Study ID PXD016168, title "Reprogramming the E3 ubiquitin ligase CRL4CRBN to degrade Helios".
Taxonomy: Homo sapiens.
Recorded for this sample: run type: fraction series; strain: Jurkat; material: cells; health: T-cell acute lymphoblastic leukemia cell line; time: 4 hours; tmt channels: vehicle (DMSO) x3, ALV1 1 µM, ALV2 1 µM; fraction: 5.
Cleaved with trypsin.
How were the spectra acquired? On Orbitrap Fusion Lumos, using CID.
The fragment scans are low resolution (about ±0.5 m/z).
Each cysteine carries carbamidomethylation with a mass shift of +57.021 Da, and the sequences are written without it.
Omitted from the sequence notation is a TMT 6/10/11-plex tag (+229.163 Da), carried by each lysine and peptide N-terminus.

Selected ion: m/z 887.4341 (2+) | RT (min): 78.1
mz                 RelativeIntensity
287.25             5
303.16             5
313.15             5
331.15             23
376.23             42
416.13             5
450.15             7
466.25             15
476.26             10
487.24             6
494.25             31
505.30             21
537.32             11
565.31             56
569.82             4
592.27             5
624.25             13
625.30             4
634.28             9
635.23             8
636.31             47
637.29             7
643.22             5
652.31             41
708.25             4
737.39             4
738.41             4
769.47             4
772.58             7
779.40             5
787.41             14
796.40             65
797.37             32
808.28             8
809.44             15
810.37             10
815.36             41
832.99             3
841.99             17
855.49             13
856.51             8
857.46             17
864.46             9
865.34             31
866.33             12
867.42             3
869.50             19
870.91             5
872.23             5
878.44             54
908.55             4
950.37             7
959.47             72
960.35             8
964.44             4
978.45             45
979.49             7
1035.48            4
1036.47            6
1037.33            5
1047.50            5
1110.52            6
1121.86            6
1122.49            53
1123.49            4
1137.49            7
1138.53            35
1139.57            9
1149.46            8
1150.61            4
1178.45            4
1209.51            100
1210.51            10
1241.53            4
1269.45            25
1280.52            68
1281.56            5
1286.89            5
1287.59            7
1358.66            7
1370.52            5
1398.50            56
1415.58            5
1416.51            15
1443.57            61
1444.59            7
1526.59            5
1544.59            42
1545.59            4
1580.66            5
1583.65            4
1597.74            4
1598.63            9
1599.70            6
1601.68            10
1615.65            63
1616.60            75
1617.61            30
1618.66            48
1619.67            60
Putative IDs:
* TYASYYCMEK (almost certain)
Modified residues: only the fixed ones; Chemical formula: C74[13C]8H122N14[15N]2O23S2; Theoretical neutral mass: 1772.8519 Da; Precursor error: +1.0 ppm; Explained intensity: 61%; Observed mass: 1772.854 Da; Order not fixed by the main ion series: none
Annotation:
376.23 → y1
505.30 → y2
636.31 → y3
796.40 → y4
959.47 → y5
1122.49 → y6
1209.51 → y7
1280.52 → y8
1443.57 → y9
331.15 → b1
494.25 → b2
565.31 → b3
652.31 → b4
815.36 → b5
978.45 → b6
1138.53 → b7
1269.45 → b8
1398.50 → b9
487.24 → y2-H2O
779.40 → y4-NH3
476.26 → b2-H2O
634.28 → b4-H2O
303.16 → a1
466.25 → a2
537.32 → a3
624.25 → a4
787.41 → a5
1110.52 → a7
1241.53 → a8
1370.52 → a9
878.44 → parent-H2O²⁺
637.29 → y3 M+1
797.37 → y4 M+1
979.49 → b6 M+1
1123.49 → y6 M+1
1139.57 → b7 M+1
1210.51 → y7 M+1
1281.56 → y8 M+1
1444.59 → y9 M+1